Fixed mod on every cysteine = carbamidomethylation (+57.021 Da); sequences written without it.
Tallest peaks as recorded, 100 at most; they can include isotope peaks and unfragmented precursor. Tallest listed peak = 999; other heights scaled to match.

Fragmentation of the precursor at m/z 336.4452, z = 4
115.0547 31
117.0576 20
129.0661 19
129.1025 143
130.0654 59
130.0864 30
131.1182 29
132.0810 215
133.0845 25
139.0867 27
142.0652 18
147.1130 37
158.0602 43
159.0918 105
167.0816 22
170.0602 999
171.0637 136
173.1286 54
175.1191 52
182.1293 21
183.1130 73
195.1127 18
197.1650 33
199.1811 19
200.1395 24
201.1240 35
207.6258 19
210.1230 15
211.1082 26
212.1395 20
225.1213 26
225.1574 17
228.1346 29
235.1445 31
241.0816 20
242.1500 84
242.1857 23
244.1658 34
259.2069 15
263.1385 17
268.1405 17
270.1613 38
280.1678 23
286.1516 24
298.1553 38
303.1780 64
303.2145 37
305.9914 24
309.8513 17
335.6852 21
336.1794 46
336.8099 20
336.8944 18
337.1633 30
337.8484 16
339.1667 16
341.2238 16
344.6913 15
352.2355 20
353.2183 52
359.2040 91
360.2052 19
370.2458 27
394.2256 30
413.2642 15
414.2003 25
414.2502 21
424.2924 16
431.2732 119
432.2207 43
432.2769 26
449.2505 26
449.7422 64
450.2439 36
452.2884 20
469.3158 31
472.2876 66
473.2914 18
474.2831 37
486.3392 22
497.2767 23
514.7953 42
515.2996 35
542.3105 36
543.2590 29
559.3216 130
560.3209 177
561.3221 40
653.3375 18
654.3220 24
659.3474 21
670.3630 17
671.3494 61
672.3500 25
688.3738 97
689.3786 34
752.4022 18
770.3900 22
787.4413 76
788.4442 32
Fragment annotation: 129.1025 is y1-H2O, 130.0864 is y1-NH3, 147.1130 is y1, 159.0918 is immonium W, 207.6258 is y3-NH3^2+, 298.1553 is b2-NH3, 303.2145 is y2, 344.6913 is y5^2+, 370.2458 is KLQ internal, 394.2256 is y6^2+, 413.2642 is y3-H2O, 414.2502 is y3-NH3, 431.2732 is y3, 432.2769 is y3 M+1, 449.2505 is y7-H2O^2+, 449.7422 is y7-NH3^2+, 450.2439 is y7-NH3^2+ M+1, 469.3158 is KLQV internal, 514.7953 is y8^2+, 515.2996 is y8^2+ M+1, 542.3105 is y4-H2O, 560.3209 is y4, 561.3221 is y4 M+1, 670.3630 is y5-H2O, 671.3494 is y5-NH3, 672.3500 is y5-NH3 M+1, 688.3738 is y5, 689.3786 is y5 M+1, 787.4413 is y6, 788.4442 is y6 M+1
Peptide call: WKLQVQEQRK, 99%
Modified residues: none; Formula: C60H99N19O16; Calculated monoisotopic mass: 1341.7517 Da; Mass error: -0.0 ppm; Share of listed intensity explained: 30%; Bonds covered: 7 of 9; Stretches of unproven order: W1-K2, L3-Q4

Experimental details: Sampled organism(s): Homo sapiens. Proteins were proteolysed with trypsin. Fragmentation was done with HCD.